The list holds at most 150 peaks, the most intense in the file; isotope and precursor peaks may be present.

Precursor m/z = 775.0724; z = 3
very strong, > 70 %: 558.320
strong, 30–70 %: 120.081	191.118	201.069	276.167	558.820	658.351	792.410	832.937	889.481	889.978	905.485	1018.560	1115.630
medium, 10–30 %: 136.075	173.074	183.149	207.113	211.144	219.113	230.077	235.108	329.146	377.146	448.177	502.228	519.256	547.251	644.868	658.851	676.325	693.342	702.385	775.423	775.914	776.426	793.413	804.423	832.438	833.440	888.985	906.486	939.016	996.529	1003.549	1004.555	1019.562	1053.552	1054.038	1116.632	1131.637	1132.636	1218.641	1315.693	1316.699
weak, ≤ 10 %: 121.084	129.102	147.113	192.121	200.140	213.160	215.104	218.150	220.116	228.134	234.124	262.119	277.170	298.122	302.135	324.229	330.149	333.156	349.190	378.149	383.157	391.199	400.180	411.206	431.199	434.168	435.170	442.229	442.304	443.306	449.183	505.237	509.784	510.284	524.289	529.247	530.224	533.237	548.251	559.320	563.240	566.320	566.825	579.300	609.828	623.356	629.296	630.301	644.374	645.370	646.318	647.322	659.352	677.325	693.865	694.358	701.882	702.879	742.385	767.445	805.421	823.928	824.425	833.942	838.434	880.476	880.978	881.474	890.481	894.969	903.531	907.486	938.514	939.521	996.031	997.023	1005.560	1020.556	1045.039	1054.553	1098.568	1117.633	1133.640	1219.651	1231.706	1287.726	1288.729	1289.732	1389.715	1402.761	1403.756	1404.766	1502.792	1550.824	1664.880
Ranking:
  AFNDVLNFDGVILTKLDGDTR 99%
Molecular formula: C103H163N27O34
Error: +4.2 ppm
Order taken from the database: A1-F2, N7-F8, G10-V11, T20-R21
Annotation: [(120.081, "immonium F"), (121.084, "immonium F 13C"), (191.118, "a2"), (192.121, "a2 13C"), (219.113, "b2"), (220.116, "b2 13C"), (276.167, "y2"), (277.170, "y2 13C"), (329.146, "internal-NDV"), (330.149, "internal-NDV 13C"), (333.156, "b3"), (377.146, "internal-FND"), (378.149, "internal-FND 13C"), (391.199, "y3"), (434.168, "internal-NFDG"), (442.229, "internal-NDVL"), (448.177, "b4"), (449.183, "b4 13C"), (509.784, "y9++"), (510.284, "y9++ 13C"), (519.256, "a5"), (529.247, "b5-H2O"), (530.224, "b5-NH3"), (547.251, "b5"), (548.251, "b5 13C"), (563.240, "y5"), (566.320, "y10++"), (566.825, "y10++ 13C"), (644.374, "y12++"), (676.325, "y6"), (677.325, "y6 13C"), (701.882, "y13++"), (804.423, "y7"), (805.421, "y7 13C"), (823.928, "y15-NH3++"), (824.425, "y15-NH3++ 13C"), (832.438, "y15++"), (880.476, "y16-NH3++"), (880.978, "b16++"), (881.474, "b16++ 13C"), (888.985, "y16++"), (905.485, "y8"), (906.486, "y8 13C"), (907.486, "y8 13C2"), (938.514, "b17++"), (996.031, "y18++"), (1018.560, "y9"), (1019.562, "y9 13C"), (1020.556, "y9 13C2"), (1131.637, "y10"), (1132.636, "y10 13C"), (1133.640, "y10 13C2"), (1287.726, "y12"), (1288.729, "y12 13C"), (1289.732, "y12 13C2"), (1402.761, "y13"), (1403.756, "y13 13C"), (1404.766, "y13 13C2")]

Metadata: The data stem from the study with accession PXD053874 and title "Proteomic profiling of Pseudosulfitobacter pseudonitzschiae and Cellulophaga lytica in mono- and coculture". The study covers Cellulophaga lytica and Pseudosulfitobacter pseudonitzschiae. Experimental condition: material: cells from agar colonies; medium: RMAR agar (1.2% agar). The peptides result from digestion with trypsin. Note that the data were acquired on Orbitrap Exploris 480 with HCD fragmentation.